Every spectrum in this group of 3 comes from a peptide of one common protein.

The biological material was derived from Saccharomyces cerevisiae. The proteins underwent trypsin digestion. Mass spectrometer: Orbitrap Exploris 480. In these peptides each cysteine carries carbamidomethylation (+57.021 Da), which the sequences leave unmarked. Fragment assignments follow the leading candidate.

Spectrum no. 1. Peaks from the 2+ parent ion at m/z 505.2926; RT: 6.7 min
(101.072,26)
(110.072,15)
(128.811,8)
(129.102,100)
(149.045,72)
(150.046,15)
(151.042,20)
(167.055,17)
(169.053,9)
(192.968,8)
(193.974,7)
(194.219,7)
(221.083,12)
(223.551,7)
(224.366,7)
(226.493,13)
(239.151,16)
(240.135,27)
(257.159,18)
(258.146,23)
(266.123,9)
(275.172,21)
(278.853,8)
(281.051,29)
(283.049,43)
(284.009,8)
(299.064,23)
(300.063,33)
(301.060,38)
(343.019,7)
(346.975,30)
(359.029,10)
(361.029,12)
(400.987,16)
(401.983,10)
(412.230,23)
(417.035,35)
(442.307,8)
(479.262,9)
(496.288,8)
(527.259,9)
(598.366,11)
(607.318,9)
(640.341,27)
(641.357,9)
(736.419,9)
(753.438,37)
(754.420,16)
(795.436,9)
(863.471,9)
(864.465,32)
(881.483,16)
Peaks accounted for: 101.07 immonium Q | 110.07 immonium H | 129.10 y1-18 | 239.15 b2-18 | 240.14 b2-17 | 257.16 b2 | 258.15 y2-17 | 275.17 y2 | 412.23 y3 | 479.26 int. ILDH | 496.29 parent-18^2+ | 527.26 y4 | 598.37 b5 | 640.34 y5 | 753.44 y6 | 863.47 b7 | 864.47 y7-17 | 881.48 y7
Possible peptides: {"KQILDHQK": 0.99}

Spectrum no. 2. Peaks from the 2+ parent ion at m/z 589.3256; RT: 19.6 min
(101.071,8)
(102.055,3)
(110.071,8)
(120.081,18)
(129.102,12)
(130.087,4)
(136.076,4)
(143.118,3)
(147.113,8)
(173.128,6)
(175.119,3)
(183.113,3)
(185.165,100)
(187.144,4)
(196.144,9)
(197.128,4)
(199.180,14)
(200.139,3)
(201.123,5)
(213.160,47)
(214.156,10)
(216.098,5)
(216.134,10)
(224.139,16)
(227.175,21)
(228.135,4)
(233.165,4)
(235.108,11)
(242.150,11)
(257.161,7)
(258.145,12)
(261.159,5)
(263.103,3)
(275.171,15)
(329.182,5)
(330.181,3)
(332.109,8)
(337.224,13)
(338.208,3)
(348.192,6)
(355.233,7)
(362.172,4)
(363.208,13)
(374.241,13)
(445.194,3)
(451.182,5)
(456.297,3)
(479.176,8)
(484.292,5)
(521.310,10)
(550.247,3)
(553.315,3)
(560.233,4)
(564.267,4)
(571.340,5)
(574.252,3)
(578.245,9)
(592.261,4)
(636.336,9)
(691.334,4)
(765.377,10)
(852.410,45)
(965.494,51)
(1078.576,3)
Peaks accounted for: 101.07 immonium Q | 102.06 immonium E | 120.08 immonium F | 129.10 y1-18 | 130.09 y1-17 | 147.11 y1 | 173.13 int. IS-28 | 183.11 int. IS-18 | 185.17 a2 | 199.18 int. II-28 | 200.14 int. VQ-28 | 201.12 int. IS | 213.16 b2 | 227.18 int. II | 228.14 int. VQ | 235.11 int. DF-28 | 257.16 y2-18 | 258.15 y2-17 | 263.10 int. DF | 275.17 y2 | 332.11 int. SED | 362.17 int. DFV | 374.24 y3 | 445.19 int. ISED | 479.18 int. SEDF | 521.31 y4 | 636.34 y5 | 765.38 y6 | 852.41 y7 | 965.49 y8 | 1078.58 y9
Possible peptides: {"VIISEDFVQK": 0.99}

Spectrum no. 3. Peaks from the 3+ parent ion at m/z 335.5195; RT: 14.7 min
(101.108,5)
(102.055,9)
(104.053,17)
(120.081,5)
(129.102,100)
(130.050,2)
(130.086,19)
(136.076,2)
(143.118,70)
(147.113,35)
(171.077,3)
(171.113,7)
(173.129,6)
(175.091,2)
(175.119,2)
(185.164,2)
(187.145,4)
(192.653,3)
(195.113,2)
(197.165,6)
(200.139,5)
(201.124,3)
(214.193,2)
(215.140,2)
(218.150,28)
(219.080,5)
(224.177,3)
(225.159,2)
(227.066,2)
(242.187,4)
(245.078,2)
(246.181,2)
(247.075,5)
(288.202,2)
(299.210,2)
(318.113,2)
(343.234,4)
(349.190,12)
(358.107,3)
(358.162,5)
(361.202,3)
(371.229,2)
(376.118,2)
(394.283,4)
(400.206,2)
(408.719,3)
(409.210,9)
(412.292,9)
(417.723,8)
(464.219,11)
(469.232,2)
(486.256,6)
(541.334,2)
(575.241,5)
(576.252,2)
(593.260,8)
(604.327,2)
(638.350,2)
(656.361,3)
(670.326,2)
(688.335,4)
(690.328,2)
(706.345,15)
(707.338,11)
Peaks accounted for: 101.11 immonium K | 102.06 immonium E | 104.05 immonium M | 129.10 y1-18 | 130.09 y1-17 | 143.12 a2 | 147.11 y1 | 171.11 b2 | 200.14 y2-18 | 201.12 y2-17 | 214.19 int. LK-28 | 218.15 y2 | 219.08 int. DM-28 | 227.07 int. ED-18 | 242.19 int. LK | 245.08 int. ED | 247.08 int. DM | 299.21 b3 | 318.11 int. DMA | 349.19 y3 | 358.11 int. EDM-18 | 358.16 int. LED | 371.23 int. KLE | 376.12 int. EDM | 394.28 b4-18 | 408.72 y7-18^2+ | 409.21 y7-17^2+ | 412.29 b4 | 417.72 y7^2+ | 464.22 y4 | 486.26 int. KLED | 541.33 b5 | 593.26 y5 | 638.35 b6-18 | 656.36 b6 | 688.34 y6-18 | 706.35 y6
Possible peptides: {"GLKLEDMAK": 0.99}

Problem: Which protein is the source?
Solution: Mediator of replication checkpoint protein 1 (MRC1, P25588).

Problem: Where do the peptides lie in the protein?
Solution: KQILDHQK (482-489), GLKLEDMAK (496-504), VIISEDFVQK (908-917).

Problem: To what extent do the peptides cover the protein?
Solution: Sequence coverage is 2% (27 of 1096 residues).